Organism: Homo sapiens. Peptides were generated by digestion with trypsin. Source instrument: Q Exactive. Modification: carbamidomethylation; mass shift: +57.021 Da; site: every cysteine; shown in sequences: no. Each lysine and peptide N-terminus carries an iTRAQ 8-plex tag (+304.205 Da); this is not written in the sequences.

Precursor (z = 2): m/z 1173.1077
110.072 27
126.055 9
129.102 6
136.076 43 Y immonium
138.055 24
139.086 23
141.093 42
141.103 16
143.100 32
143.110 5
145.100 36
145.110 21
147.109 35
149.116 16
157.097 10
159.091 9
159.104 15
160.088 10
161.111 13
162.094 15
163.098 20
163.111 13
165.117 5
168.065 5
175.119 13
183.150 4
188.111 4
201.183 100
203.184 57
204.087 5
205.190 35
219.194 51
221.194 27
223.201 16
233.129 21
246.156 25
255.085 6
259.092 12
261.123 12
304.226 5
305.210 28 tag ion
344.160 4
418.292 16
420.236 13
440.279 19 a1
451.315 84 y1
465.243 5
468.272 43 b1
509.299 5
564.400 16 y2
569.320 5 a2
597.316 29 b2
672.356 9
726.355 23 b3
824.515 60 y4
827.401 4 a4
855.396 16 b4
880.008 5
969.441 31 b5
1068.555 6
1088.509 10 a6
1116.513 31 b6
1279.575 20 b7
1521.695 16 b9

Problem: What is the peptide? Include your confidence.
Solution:
1. YEEENFYLEPYLK (high)

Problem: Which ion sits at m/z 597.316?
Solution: Assignment for m/z 597.316: b2, i.e. the first 2 residues (YE), charge 1+.

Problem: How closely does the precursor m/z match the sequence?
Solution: Error in ppm: -3.4 (calculated m/z 1173.1117).

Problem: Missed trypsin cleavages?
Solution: No site was missed.